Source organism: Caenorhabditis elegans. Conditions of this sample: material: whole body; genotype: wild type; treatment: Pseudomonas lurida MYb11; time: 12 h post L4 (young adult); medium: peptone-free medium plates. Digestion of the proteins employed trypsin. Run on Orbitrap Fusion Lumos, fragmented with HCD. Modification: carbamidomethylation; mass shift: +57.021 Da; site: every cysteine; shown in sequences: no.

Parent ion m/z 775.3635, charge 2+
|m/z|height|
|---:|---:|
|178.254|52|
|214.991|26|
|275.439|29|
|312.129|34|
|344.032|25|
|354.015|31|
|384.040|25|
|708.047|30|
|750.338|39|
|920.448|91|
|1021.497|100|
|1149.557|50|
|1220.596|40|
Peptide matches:
* GGSQAQTGIDASASSGR	0.90
Mods: none | Calculated monoisotopic mass: 1548.7128 Da | Error: -0.2 ppm | Cleavages seen: 5 of 16 | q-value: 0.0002 | From protein: small monomeric GTPase (ral-1, H2L0Q6) | Protein's organism: Caenorhabditis elegans
Explained peaks: b4-H2O 312.13; y8 750.34; y10 920.45; y11 1021.50; y12 1149.56; y13 1220.60